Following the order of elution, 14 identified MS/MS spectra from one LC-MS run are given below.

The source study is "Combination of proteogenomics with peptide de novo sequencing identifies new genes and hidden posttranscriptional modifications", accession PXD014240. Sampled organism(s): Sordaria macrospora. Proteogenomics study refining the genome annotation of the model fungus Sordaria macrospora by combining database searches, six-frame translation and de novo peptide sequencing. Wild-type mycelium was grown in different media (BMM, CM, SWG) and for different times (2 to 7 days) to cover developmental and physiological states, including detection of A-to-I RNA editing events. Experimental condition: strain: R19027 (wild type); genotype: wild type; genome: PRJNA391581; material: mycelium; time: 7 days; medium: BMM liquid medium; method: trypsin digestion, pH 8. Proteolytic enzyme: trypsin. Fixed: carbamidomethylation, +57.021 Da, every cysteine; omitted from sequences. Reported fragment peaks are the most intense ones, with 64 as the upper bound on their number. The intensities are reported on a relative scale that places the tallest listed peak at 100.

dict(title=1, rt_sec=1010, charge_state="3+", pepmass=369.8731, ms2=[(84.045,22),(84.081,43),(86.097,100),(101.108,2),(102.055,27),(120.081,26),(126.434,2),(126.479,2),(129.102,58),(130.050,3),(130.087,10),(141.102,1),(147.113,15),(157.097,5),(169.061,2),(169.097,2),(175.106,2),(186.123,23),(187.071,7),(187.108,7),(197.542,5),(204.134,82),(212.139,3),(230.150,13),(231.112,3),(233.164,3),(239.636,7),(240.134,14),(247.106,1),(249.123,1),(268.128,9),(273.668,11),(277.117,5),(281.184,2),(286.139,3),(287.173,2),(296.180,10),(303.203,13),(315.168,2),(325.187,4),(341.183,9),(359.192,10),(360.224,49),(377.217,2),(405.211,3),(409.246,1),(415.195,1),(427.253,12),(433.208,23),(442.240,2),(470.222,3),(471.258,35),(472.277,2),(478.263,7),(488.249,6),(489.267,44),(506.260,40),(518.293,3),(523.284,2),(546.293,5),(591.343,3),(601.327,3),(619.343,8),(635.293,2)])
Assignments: 147.113 = y1, 204.134 = y2, 303.203 = y3, 360.224 = y4, 489.267 = y5, 230.150 = b2, 359.192 = b3, 506.260 = b4, 619.343 = b5, 129.102 = y1-H2O, 130.087 = y1-NH3, 186.123 = y2-H2O, 187.108 = y2-NH3, 471.258 = y5-H2O, 212.139 = b2-H2O, 341.183 = b3-H2O, 488.249 = b4-H2O, 478.263 = a4, 157.097 = GV internal, 169.061 = EG-H2O internal, 187.071 = EG internal, 249.123 = EF-CO internal, 268.128 = EGV-H2O internal, 277.117 = EF internal, 286.139 = EGV internal, 405.211 = KEF internal, 84.045 = imm E-H2O, 84.081 = imm K-NH3, 86.097 = imm L/I, 101.108 = imm K, 102.055 = imm E, 120.081 = imm F
Likeliest peptide: TKEFIEGVGK - 99%
Error: +0.3 ppm; Observed mass: 1106.597 Da; Order taken from the database: T1-K2

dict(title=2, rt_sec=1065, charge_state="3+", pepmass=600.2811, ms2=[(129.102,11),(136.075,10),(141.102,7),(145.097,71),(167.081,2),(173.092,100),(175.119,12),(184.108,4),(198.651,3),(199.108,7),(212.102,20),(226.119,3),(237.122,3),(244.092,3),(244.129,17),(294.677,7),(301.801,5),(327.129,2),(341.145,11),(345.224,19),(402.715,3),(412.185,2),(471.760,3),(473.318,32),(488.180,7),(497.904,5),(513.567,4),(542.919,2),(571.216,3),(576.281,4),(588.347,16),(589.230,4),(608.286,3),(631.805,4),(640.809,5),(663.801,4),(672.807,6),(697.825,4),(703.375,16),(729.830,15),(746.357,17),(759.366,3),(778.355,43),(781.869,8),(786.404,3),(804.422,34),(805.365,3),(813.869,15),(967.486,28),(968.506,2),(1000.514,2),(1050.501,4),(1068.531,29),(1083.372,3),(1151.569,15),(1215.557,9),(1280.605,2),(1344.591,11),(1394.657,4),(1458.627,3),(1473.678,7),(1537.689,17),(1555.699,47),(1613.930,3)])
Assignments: 175.119 = y1, 345.224 = y3, 473.318 = y4, 588.347 = y5, 294.677 = y5++, 703.375 = y6, 804.422 = y7, 402.715 = y7++, 967.486 = y8, 1068.531 = y9, 1215.557 = y10, 608.286 = y10++, 672.807 = y11++, 729.830 = y12++, 1555.699 = y13, 778.355 = y13++, 813.869 = y14++, 542.919 = y14+++, 173.092 = b2, 244.129 = b3, 786.404 = y7-H2O, 1151.569 = y10-CH4SO, 1280.605 = y11-CH4SO, 640.809 = y11-CH4SO++, 663.801 = y11-H2O++, 1394.657 = y12-CH4SO, 1537.689 = y13-H2O, 746.357 = y13-CH4SO++, 805.365 = y14-NH3++, 226.119 = b3-H2O, 145.097 = a2, 184.108 = PN-CO internal, 212.102 = PN internal, 244.092 = NE internal, 341.145 = PNE internal, 412.185 = APNE internal, 488.180 = PNEM(+15.99) internal, 589.230 = PNEM(+15.99)T internal, 136.075 = imm Y
Likeliest peptide: TAAPNEM(+15.99)TYTDDKGIR - 99%
Error: +0.6 ppm; Observed mass: 1797.821 Da; Order taken from the database: T1-A2, G14-I15

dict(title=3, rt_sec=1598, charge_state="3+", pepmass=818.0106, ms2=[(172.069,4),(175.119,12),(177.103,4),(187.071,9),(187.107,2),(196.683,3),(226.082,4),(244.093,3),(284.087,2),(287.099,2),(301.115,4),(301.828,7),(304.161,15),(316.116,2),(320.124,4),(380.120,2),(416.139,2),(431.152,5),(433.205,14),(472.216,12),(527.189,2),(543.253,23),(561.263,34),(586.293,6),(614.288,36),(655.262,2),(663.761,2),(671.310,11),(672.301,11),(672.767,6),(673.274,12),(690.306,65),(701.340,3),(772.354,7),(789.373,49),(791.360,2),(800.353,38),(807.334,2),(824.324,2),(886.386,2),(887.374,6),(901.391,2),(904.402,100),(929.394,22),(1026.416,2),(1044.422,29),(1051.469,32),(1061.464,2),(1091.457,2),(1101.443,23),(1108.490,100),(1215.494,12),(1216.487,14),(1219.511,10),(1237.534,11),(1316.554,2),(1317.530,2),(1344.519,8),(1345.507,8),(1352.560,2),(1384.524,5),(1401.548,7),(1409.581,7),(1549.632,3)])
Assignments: 175.119 = y1, 304.161 = y2, 433.205 = y3, 561.263 = y4, 690.306 = y5, 789.373 = y6, 904.402 = y7, 1051.469 = y8, 1108.490 = y9, 1237.534 = y10, 472.216 = b4, 543.253 = b5, 614.288 = b6, 671.310 = b7, 800.353 = b8, 929.394 = b9, 1044.422 = b10, 1101.443 = b11, 1215.494 = b12, 1344.519 = b13, 672.767 = b13++, 1401.548 = b14, 672.301 = y5-H2O, 673.274 = y5-NH3, 772.354 = y6-NH3, 886.386 = y7-H2O, 887.374 = y7-NH3, 1091.457 = y9-NH3, 1026.416 = b10-H2O, 663.761 = b13-H2O++, 1384.524 = b14-NH3, 586.293 = a6, 187.071 = GE internal, 226.082 = NE-H2O internal, 244.093 = NE internal, 287.099 = DGN internal, 301.115 = GNE internal, 316.116 = GEE internal, 320.124 = GFD internal, 416.139 = EDGN internal, 1216.487 = b12 iso1
Likeliest peptide: GREEAAGEEDGNEGFDVEQEER - 99%
Error: +1.7 ppm; Observed mass: 2451.010 Da; Order taken from the database: G1-E4

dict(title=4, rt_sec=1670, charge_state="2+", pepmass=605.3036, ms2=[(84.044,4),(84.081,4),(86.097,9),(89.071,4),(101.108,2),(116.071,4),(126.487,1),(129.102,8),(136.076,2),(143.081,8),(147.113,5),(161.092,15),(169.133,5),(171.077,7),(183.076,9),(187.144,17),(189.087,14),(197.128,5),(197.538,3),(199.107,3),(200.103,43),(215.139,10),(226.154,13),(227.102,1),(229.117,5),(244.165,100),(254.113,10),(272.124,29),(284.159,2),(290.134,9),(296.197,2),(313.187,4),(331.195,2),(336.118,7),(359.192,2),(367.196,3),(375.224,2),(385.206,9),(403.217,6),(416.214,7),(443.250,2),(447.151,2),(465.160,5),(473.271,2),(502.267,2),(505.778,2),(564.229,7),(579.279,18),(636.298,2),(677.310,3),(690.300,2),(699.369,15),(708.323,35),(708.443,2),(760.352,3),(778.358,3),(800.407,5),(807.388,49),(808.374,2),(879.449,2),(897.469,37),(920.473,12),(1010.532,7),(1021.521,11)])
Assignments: 147.113 = y1, 244.165 = y2, 359.192 = y3, 416.214 = y4, 579.279 = y5, 708.323 = y6, 807.388 = y7, 920.473 = y8, 1021.521 = y9, 189.087 = b2, 290.134 = b3, 403.217 = b4, 129.102 = y1-H2O, 226.154 = y2-H2O, 171.077 = b2-H2O, 272.124 = b3-H2O, 385.206 = b4-H2O, 161.092 = a2, 375.224 = a4, 187.144 = TL-CO internal, 197.128 = TL-H2O internal, 215.139 = TL internal, 229.117 = VE internal, 336.118 = YGD internal, 443.250 = TLVE internal, 465.160 = EYGD internal, 84.044 = imm E-H2O, 84.081 = imm K-NH3, 86.097 = imm L/I, 101.108 = imm K, 136.076 = imm Y
Likeliest peptide: TSTLVEYGDPK - 99%
Error: +0.1 ppm; Observed mass: 1208.593 Da; Order taken from the database: T1-S2
Likely interfering peptide: AQLPTPEAASPK, 2+, precursor 605.33. Ions: 200.103 = b2, 313.187 = b3, 331.195 = y3, 473.271 = y5, 699.369 = y7, 897.469 = y9

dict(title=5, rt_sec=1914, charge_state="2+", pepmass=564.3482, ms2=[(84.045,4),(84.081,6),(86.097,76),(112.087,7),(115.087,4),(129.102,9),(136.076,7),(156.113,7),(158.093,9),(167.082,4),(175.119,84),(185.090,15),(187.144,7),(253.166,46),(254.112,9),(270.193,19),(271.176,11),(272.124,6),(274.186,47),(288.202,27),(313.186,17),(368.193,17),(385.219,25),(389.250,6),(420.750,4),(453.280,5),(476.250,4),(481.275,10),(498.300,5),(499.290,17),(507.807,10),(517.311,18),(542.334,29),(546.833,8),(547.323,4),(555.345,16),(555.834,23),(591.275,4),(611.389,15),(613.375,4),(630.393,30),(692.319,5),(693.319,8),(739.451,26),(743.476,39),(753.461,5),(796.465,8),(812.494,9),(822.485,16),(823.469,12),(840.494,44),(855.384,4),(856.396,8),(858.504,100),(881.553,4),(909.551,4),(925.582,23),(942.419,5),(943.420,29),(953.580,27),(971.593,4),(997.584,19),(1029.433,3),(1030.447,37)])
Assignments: 175.119 = y1, 288.202 = y2, 389.250 = y3, 517.311 = y4, 630.393 = y5, 743.476 = y6, 858.504 = y7, 507.807 = y8++, 270.193 = b2, 385.219 = b3, 498.300 = b4, 611.389 = b5, 739.451 = b6, 840.494 = b7, 420.750 = b7++, 953.580 = b8, 158.093 = y1-NH3, 271.176 = y2-NH3, 997.584 = y8-NH3, 253.166 = b2-NH3, 368.193 = b3-NH3, 481.275 = b4-NH3, 822.485 = b7-H2O, 823.469 = b7-NH3, 812.494 = a7, 925.582 = a8, 555.345 = prec-H2O++, 555.834 = prec-NH3++, 84.045 = imm Q-NH3, 86.097 = imm L/I, 112.087 = imm R-NH3
Likeliest peptide: IRDIIQTIR - 99%
Error: -0.3 ppm; Observed mass: 1126.682 Da; Order taken from the database: none

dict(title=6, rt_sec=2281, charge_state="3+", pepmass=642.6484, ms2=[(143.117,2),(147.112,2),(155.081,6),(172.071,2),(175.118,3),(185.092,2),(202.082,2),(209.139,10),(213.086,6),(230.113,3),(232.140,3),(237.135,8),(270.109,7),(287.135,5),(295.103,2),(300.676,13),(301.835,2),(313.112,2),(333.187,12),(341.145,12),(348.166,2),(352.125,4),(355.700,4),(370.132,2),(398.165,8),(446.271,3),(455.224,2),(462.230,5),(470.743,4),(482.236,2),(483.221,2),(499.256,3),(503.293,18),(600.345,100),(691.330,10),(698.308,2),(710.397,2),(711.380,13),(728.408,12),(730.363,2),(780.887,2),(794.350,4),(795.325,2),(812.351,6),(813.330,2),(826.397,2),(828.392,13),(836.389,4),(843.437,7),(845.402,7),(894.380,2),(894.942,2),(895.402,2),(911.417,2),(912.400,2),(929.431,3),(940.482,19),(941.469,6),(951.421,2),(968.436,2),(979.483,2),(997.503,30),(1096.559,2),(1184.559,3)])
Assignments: 175.118 = y1, 232.140 = y2, 333.187 = y3, 446.271 = y4, 503.293 = y5, 600.345 = y6, 300.676 = y6++, 728.408 = y7, 843.437 = y8, 940.482 = y9, 470.743 = y9++, 997.503 = y10, 499.256 = y10++, 172.071 = b2, 929.431 = b10, 710.397 = y7-H2O, 711.380 = y7-NH3, 355.700 = y7-H2O++, 826.397 = y8-NH3, 462.230 = y9-NH3++, 313.112 = b4-NH3, 370.132 = b5-NH3, 482.236 = b6-H2O, 483.221 = b6-NH3, 698.308 = b8-H2O, 812.351 = b9-H2O, 813.330 = b9-NH3, 911.417 = b10-H2O, 912.400 = b10-NH3, 968.436 = b11-H2O, 155.081 = GP internal, 185.092 = PD-CO internal, 202.082 = SN internal, 213.086 = PD internal, 270.109 = GPD internal, 341.145 = PDQ internal, 398.165 = GPDQ internal
Likeliest peptide: GNGTGLESNVGPDQPGITGR - 99%
Error: -0.3 ppm; Observed mass: 1924.923 Da; Order taken from the database: G1-N2, G3-V10
Likely interfering peptide: HVETFKDQIHGWMAAR, 3+, precursor 642.65. Ions: 237.135 = b2, 691.330 = y6, 828.392 = y7, 941.469 = y8, 1184.559 = y10

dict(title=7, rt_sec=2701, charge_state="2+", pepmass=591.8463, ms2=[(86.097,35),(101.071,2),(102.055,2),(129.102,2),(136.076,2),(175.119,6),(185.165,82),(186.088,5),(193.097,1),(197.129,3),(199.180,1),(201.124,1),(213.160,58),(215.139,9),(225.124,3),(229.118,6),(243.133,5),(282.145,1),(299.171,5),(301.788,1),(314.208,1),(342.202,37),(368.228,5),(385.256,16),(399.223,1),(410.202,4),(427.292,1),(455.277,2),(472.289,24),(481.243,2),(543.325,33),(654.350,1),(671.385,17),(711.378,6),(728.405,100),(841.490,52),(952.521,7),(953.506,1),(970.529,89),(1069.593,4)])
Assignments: 175.119 = y1, 385.256 = y3, 472.289 = y4, 543.325 = y5, 671.385 = y6, 728.405 = y7, 841.490 = y8, 970.529 = y9, 1069.593 = y10, 213.160 = b2, 342.202 = b3, 368.228 = y3-NH3, 711.378 = y7-NH3, 952.521 = y9-H2O, 953.506 = y9-NH3, 185.165 = a2, 314.208 = a3, 186.088 = GQ internal, 201.124 = VE-CO internal, 215.139 = EL-CO internal, 225.124 = EL-H2O internal, 229.118 = VE internal, 243.133 = EL internal, 299.171 = LGQ internal, 399.223 = VELG internal, 86.097 = imm L/I, 101.071 = imm Q, 102.055 = imm E
Likeliest peptide: LVELGQASPLR - 99%
Error: +1.0 ppm; Observed mass: 1181.678 Da; Order taken from the database: P9-L10

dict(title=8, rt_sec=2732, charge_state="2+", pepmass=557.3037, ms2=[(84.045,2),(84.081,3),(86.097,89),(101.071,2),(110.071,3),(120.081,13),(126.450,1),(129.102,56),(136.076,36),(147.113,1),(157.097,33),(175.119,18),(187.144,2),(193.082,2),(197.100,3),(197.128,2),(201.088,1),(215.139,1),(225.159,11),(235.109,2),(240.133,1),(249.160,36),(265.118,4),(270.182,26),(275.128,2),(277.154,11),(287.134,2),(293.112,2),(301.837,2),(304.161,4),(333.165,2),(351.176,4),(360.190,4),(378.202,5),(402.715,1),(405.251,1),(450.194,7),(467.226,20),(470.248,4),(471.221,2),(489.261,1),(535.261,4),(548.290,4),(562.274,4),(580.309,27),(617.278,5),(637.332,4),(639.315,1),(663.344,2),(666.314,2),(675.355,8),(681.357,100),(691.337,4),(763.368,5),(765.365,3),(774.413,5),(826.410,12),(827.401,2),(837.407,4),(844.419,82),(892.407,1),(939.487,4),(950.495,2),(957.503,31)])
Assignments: 175.119 = y1, 304.161 = y2, 467.226 = y3, 580.309 = y4, 681.357 = y5, 844.419 = y6, 957.503 = y7, 157.097 = b2, 270.182 = b3, 939.487 = b8, 287.134 = y2-NH3, 450.194 = y3-NH3, 663.344 = y5-H2O, 826.410 = y6-H2O, 827.401 = y6-NH3, 470.248 = y7-H2O++, 129.102 = a2, 548.290 = prec-H2O++, 187.144 = TI-CO internal, 197.128 = TI-H2O internal, 215.139 = TI internal, 249.160 = LY-CO internal, 265.118 = YT internal, 277.154 = LY internal, 293.112 = YE internal, 360.190 = LYT-H2O internal, 378.202 = LYT internal, 84.045 = imm E-H2O, 86.097 = imm L/I, 136.076 = imm Y
Likeliest peptide: GVLYTIYER - 99%
Error: +5.6 ppm; Observed mass: 1112.593 Da; Order taken from the database: G1-V2

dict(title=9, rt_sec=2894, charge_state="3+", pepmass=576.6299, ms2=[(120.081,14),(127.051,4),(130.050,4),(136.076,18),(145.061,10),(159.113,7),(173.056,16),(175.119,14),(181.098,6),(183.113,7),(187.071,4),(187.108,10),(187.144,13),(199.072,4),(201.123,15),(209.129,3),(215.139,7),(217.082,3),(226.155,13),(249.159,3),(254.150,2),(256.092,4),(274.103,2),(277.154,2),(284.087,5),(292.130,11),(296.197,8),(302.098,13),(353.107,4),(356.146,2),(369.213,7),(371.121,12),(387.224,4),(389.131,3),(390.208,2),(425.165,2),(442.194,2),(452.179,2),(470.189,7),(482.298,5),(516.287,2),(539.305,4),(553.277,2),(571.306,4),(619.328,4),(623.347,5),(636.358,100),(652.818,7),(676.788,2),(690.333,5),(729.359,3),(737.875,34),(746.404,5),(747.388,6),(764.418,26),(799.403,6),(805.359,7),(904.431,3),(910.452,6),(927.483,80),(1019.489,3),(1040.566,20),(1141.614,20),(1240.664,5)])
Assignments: 175.119 = y1, 539.305 = y4, 636.358 = y5, 764.418 = y6, 927.483 = y7, 1040.566 = y8, 1141.614 = y9, 571.306 = y9++, 173.056 = b2, 302.098 = b3, 389.131 = b4, 619.328 = y5-NH3, 747.388 = y6-NH3, 910.452 = y7-NH3, 284.087 = b3-H2O, 371.121 = b4-H2O, 470.189 = b5-H2O, 145.061 = a2, 274.103 = a3, 159.113 = SV-CO internal, 183.113 = VT-H2O internal, 187.071 = GE internal, 187.108 = SV internal, 187.144 = TI-CO internal, 199.072 = ES-H2O internal, 201.123 = VT internal, 215.139 = TI internal, 217.082 = ES internal, 249.159 = IY-CO internal, 277.154 = IY internal, 292.130 = YQ internal, 387.224 = SVVT internal, 136.076 = imm Y
Likeliest peptide: DGESVVTIYQPNLHR - 99%
Error: +2.3 ppm; Observed mass: 1726.868 Da; Order taken from the database: D1-G2, N12-H14
Likely interfering peptide: EVFGDEFVDHYGGTR, 3+, precursor 576.59. Ions: 390.208 = y4, 553.277 = y5, 690.333 = y6, 805.359 = y7, 904.431 = y8

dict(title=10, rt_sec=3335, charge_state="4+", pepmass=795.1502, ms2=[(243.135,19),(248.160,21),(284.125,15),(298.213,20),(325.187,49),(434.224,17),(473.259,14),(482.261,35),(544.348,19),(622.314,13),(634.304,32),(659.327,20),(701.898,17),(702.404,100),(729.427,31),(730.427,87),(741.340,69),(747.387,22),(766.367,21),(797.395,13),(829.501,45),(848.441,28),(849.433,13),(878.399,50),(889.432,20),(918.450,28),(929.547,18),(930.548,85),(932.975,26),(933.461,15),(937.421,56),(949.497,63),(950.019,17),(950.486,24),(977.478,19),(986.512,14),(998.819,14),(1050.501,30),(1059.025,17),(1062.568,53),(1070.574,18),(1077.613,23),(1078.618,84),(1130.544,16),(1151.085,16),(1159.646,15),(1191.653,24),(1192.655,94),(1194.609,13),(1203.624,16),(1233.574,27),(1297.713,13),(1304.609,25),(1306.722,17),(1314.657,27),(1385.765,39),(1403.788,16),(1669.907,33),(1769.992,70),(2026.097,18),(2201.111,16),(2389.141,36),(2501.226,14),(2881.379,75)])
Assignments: 248.160 = y2, 482.261 = y4, 741.340 = y7, 878.399 = y8, 977.478 = y9, 1203.624 = y11, 1151.085 = y20++, 2501.226 = y22, 298.213 = b3, 1062.568 = b10, 1314.657 = b12, 2201.111 = b19, 659.327 = b6-H2O
Likeliest peptide: AIIESYLSGKHDYRPEDLIVHSGDYATK - 90%
Error: -1.9 ppm; Observed mass: 3176.572 Da; Order taken from the database: A1-I3, E4-Y6, L7-S8, G9-K10, H11-D12, Y13-D17, S22-D24, Y25-A26, T27-K28
Likely interfering peptide: HHQTYVNGLNSALTTIAEAESK, 3+, precursor 795.40. Ions: 434.224 = y4, 634.304 = y6, 747.387 = y7, 766.367 = b6, 937.421 = b8

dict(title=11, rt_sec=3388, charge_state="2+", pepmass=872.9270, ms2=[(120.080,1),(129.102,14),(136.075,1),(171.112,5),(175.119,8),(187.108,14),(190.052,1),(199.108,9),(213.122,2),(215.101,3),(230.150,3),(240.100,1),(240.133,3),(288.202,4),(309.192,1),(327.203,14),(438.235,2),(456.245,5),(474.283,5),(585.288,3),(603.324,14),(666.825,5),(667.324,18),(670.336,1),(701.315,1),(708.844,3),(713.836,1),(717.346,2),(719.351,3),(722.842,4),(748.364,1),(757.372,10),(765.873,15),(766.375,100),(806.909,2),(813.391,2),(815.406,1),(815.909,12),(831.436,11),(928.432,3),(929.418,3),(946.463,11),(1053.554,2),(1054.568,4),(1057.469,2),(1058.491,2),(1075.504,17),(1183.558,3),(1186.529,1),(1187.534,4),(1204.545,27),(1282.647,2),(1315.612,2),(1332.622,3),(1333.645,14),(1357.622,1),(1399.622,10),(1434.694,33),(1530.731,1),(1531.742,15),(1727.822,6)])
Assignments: 175.119 = y1, 288.202 = y2, 474.283 = y3, 603.324 = y4, 831.436 = y6, 946.463 = y7, 1075.504 = y8, 1204.545 = y9, 1332.622 = y10, 666.825 = y10++, 717.346 = y11++, 1530.731 = y12, 765.873 = y12++, 815.406 = y13++, 215.101 = b2, 670.336 = b6, 701.315 = y5-NH3, 1058.491 = y8-NH3, 1186.529 = y9-H2O, 1187.534 = y9-NH3, 1315.612 = y10-NH3, 708.844 = y11-NH3++, 187.108 = a2, 309.192 = PTK-H2O internal, 327.203 = PTK internal, 456.245 = PTKE internal, 585.288 = PTKEE internal
Likeliest peptide: DVPTKEEDLDEWIR - 99%
Error: +4.5 ppm; Observed mass: 1743.839 Da; Order taken from the database: L9-D10

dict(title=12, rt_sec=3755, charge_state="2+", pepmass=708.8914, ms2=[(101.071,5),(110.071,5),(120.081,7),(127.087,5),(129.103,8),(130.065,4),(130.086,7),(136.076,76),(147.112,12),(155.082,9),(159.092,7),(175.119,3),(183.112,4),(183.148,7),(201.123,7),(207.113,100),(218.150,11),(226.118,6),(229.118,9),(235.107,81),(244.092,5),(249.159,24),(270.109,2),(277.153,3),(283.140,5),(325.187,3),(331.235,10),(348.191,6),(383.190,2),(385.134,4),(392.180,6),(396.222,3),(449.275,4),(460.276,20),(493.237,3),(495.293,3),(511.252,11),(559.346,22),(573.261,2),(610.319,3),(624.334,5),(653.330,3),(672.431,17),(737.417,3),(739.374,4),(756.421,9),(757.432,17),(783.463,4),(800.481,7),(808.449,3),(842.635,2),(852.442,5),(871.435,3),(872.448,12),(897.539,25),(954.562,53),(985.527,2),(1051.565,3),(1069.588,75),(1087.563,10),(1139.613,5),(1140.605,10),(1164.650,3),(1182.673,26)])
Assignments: 147.112 = y1, 218.150 = y2, 331.235 = y3, 460.276 = y4, 559.346 = y5, 672.431 = y6, 800.481 = y7, 897.539 = y8, 449.275 = y8++, 954.562 = y9, 1069.588 = y10, 1182.673 = y11, 235.107 = b2, 348.191 = b3, 129.103 = y1-H2O, 130.086 = y1-NH3, 201.123 = y2-NH3, 783.463 = y7-NH3, 1051.565 = y10-H2O, 1164.650 = y11-H2O, 207.113 = a2, 127.087 = GP-CO internal, 155.082 = GP internal, 226.118 = PQ internal, 229.118 = LD internal, 249.159 = YL-CO internal, 270.109 = DGP internal, 277.153 = YL internal, 283.140 = GPQ internal, 383.190 = LDGP internal, 392.180 = YLD internal, 396.222 = GPQI internal, 101.071 = imm Q, 136.076 = imm Y
Likeliest peptide: AYLDGPQIVELAK - 99%
Error: +1.6 ppm; Observed mass: 1415.768 Da; Order taken from the database: A1-Y2

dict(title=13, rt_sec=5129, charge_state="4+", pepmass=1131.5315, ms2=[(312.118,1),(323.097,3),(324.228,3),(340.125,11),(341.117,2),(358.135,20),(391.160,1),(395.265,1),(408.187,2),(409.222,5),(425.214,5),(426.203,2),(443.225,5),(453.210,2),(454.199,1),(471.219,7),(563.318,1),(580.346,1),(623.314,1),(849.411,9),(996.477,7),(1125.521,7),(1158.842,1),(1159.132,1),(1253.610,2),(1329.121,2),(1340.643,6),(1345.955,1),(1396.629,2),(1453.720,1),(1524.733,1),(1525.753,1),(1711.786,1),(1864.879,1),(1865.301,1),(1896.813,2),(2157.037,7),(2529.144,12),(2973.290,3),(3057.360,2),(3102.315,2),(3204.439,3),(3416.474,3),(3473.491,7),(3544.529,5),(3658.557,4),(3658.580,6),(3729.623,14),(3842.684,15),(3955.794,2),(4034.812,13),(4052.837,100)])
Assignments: 409.222 = y3, 623.314 = y5, 849.411 = y7, 425.214 = y7++, 996.477 = y8, 1125.521 = y9, 1253.610 = y10, 1340.643 = y11, 1453.720 = y12, 1711.786 = y14, 2157.037 = y19, 2529.144 = y22, 1329.121 = y23++, 2973.290 = y26, 3416.474 = y29, 3473.491 = y30, 3544.529 = y31, 3658.580 = y32, 3729.623 = y33, 1865.301 = y33++, 3842.684 = y34, 3955.794 = y35, 4052.837 = y36, 358.135 = b3, 471.219 = b4, 4034.812 = y36-H2O, 340.125 = b3-H2O, 453.210 = b4-H2O, 454.199 = b4-NH3, 443.225 = a4, 324.228 = IPI internal, 395.265 = PIIA internal, 580.346 = PIIANA internal
Likeliest peptide: ENNIPIIANAGWQENSDKPCDTGSSIEELSKEFPEVDFSR - 99%
Error: +2.2 ppm; Observed mass: 4522.097 Da; Order taken from the database: E1-N3, W12-E14, N15-D17, P19-D21, T22-I26, P34-E35, V36-D37, F38-R40

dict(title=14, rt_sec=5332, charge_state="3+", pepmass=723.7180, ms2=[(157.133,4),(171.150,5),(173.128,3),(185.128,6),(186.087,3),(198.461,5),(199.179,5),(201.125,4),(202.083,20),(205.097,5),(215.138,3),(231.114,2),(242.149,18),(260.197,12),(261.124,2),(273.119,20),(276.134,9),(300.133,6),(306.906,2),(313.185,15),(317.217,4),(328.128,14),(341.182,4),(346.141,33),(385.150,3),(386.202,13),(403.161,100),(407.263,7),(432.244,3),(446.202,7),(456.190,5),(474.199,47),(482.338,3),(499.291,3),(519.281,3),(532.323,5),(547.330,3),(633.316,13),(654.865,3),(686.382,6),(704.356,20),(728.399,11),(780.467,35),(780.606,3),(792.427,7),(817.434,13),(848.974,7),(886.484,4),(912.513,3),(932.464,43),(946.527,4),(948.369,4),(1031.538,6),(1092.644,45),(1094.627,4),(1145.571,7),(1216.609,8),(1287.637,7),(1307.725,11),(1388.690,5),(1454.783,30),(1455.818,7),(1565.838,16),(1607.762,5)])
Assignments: 260.197 = y2, 407.263 = y3, 780.467 = y6, 1092.644 = y9, 1307.725 = y12, 1454.783 = y13, 912.513 = y17++, 346.141 = b3, 403.161 = b4, 474.199 = b5, 1565.838 = y14-NH3, 328.128 = b3-H2O, 385.150 = b4-H2O, 456.190 = b5-H2O, 446.202 = a5, 157.133 = AL-CO internal, 185.128 = AL internal, 205.097 = FG internal, 242.149 = LQ internal, 261.124 = PY internal, 276.134 = QF internal, 313.185 = ALQ internal, 686.382 = PSKPYI internal
Likeliest peptide: (-17.03)-QSFGALQFGGTPSKPYIFLK - 90%
Error: +0.7 ppm; Observed mass: 2168.132 Da; Order taken from the database: Q1-F3, L6-Q7, G9-T11, P12-K14, P15-I17, L19-K20